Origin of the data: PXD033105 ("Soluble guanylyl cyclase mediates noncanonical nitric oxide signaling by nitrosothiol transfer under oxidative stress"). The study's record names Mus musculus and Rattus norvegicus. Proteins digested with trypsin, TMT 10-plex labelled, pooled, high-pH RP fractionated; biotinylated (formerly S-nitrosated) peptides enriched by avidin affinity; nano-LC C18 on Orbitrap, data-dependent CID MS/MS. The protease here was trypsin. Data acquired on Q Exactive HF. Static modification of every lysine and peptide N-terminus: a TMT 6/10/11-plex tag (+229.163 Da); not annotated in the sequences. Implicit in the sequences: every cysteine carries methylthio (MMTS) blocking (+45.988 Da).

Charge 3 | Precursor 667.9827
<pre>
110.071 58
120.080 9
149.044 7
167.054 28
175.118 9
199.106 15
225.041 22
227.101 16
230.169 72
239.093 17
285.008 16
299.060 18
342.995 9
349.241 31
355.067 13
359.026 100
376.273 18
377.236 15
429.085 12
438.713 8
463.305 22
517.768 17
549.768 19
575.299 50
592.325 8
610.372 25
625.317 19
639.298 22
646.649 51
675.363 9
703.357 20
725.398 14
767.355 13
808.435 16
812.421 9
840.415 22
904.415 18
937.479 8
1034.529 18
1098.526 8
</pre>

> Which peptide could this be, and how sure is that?
FM[Oxidation]DQHPEM[Oxidation]DFSK
ID confidence: 0.99

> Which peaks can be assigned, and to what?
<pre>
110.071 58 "immonium H"
120.080 9 "immonium F"
149.044 7 "unassigned"
167.054 28 "unassigned"
175.118 9 "unassigned"
199.106 15 "unassigned"
225.041 22 "unassigned"
227.101 16 "unassigned"
230.169 72 "intact tag"
239.093 17 "unassigned"
285.008 16 "unassigned"
299.060 18 "unassigned"
342.995 9 "unassigned"
349.241 31 "a1"
355.067 13 "unassigned"
359.026 100 "unassigned"
376.273 18 "y1"
377.236 15 "b1"
429.085 12 "unassigned"
438.713 8 "unassigned"
463.305 22 "y2"
517.768 17 "y7-CH4SO++"
549.768 19 "y7++"
575.299 50 "b3-CH4SO"
592.325 8 "unassigned"
610.372 25 "y3"
625.317 19 "unassigned"
639.298 22 "b3"
646.649 51 "precursor-CH4SO+++"
675.363 9 "unassigned"
703.357 20 "b4-CH4SO"
725.398 14 "y4"
767.355 13 "b4"
808.435 16 "y5-CH4SO"
812.421 9 "unassigned"
840.415 22 "b5-CH4SO"
904.415 18 "b5"
937.479 8 "y6-CH4SO"
1034.529 18 "y7-CH4SO"
1098.526 8 "y7"
</pre>

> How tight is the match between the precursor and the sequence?
Calculation gives m/z 667.9865, hence an error of -5.7 ppm.

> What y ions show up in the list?
y1, y2, y3, y4 and y7.

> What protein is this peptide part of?
Nuclear migration protein nudC (Nudc, O35685, Mus musculus), residues 317 to 328 (not unique: other genes encoding it, 1).

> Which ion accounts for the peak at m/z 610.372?
That's y3 at m/z 610.372, in other words the last 3 residues (FSK), charge 1+.